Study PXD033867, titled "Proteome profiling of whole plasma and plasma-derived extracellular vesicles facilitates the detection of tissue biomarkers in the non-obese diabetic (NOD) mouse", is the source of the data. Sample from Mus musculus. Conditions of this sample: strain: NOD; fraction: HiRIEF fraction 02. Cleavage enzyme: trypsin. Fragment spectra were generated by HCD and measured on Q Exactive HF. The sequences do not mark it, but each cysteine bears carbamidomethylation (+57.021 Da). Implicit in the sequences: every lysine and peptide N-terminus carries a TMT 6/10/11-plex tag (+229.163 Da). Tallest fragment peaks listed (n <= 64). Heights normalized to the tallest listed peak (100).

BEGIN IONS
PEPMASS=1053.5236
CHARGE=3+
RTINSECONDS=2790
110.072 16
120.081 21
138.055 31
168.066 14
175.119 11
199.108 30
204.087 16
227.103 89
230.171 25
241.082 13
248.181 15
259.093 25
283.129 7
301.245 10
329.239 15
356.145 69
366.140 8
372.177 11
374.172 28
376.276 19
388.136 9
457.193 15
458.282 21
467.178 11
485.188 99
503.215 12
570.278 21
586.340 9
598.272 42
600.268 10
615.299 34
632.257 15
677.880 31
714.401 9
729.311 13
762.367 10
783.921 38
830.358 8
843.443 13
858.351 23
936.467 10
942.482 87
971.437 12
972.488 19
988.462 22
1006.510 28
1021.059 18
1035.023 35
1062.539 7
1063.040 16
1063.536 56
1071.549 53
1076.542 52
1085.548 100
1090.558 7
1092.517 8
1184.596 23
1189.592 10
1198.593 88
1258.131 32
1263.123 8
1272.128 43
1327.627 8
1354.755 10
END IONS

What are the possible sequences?
VEQQEEILRPDTTDQGTPEFPEEEL - 90%

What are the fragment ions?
[(485.188, "internal-PEEE"), (227.103, "internal-PE"), (1198.593, "b19 2+"), (942.482, "b14 2+"), (356.145, "internal-PEE"), (1076.542, "b17-H2O 2+"), (1272.128, "b20 2+"), (598.272, "y5-H2O"), (783.921, "b11 2+"), (1035.023, "b16 2+"), (677.880, "b9 2+"), (199.108, "internal-TP"), (1006.510, "b15 2+"), (374.172, "internal-PEF"), (259.093, "internal-EE"), (230.171, "cleaved tag"), (120.081, "Imm-F"), (458.282, "b2"), (972.488, "b6"), (329.239, "b1"), (729.311, "internal-PEFPEE"), (241.082, "internal-EE-H2O"), (843.443, "b5"), (971.437, "y8-H2O"), (503.215, "internal-EFPE"), (372.177, "y3-H2O"), (1189.592, "b19-H2O 2+"), (1354.755, "b9"), (301.245, "a1"), (600.268, "internal-PEFPE"), (586.340, "b3"), (714.401, "b4"), (388.136, "internal-EEE"), (1263.123, "b20-H2O 2+")]

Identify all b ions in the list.
b1, b2, b3, b4, b5, b6, b9, b11, b14, b15, b16, b19 and b20.

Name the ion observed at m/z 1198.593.
m/z 1198.593 is labelled b19 2+, which refers to the first 19 residues (VEQQEEILRPDTTDQGTPE), charge 2+.

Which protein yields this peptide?
Vitronectin (Vtn, P29788), residues 130 to 154.

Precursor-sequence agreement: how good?
The theoretical m/z is 1053.5120, which gives an error of +11.0 ppm.